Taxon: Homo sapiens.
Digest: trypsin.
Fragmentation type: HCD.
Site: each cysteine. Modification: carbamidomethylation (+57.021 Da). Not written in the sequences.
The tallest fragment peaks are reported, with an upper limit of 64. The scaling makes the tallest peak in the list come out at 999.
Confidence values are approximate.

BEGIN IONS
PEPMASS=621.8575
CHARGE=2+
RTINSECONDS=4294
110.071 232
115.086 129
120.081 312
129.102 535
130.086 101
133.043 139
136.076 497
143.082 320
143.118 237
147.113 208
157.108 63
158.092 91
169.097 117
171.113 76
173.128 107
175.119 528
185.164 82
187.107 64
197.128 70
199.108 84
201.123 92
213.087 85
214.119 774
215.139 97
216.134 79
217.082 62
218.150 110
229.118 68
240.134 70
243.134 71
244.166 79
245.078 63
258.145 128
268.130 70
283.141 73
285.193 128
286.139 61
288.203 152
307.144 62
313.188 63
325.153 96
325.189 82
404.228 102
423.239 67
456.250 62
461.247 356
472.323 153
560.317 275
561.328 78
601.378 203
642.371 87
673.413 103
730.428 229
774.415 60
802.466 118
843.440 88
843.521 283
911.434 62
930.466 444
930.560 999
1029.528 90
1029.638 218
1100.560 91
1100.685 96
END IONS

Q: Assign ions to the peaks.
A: 214.119 b3, 175.119 y1, 143.082 b2, 472.323 y4, 288.203 y2, 115.086 a2, 258.145 int AVS, 285.193 a4, 158.092 y1-NH3, 240.134 int AVS-H2O, 157.108 y1-H2O, 313.188 b4

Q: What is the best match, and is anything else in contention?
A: AAAVSLEEALLR
Match probability: 0.99
Also possible: none

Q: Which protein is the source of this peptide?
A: Kinesin-like protein KIFC2 (KIFC2, Q96AC6), residues 76 to 87.

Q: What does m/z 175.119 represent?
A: m/z 175.119 corresponds to y1, i.e. the last residue (R), charge 1+.

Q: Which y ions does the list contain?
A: y1, y2 and y4.

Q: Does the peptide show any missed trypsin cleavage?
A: Zero missed sites.